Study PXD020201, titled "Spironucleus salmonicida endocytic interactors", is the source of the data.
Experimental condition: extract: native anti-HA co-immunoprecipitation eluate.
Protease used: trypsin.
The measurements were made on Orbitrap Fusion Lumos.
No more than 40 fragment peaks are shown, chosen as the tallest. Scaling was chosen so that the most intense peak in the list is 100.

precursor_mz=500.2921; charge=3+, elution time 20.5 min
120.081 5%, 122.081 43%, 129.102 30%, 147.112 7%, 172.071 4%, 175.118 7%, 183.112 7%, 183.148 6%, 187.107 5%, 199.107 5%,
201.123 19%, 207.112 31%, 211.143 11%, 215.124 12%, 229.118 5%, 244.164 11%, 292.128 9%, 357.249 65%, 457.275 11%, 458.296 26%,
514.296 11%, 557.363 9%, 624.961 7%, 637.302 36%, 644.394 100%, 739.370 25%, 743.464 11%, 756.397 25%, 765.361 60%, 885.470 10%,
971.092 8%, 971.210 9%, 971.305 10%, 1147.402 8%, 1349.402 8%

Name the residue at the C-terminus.
Lysine [K].

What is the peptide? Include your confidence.
KNTIGNQVSVTPIK [firm]

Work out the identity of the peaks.
129.102 = y1-H2O | 147.112 = y1 | 172.071 = internal GN | 183.112 = internal VT-H2O | 183.148 = internal PI-CO | 187.107 = internal VS | 199.107 = internal TP | 201.123 = internal VT | 211.143 = internal PI | 357.249 = y3 | 457.275 = b4 | 458.296 = y4 | 514.296 = b5 | 557.363 = y5 | 644.394 = y6 | 739.370 = b7-NH3 | 743.464 = y7 | 756.397 = b7

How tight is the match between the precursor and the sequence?
The mass error is +2.0 ppm, as the calculated m/z is 500.2911.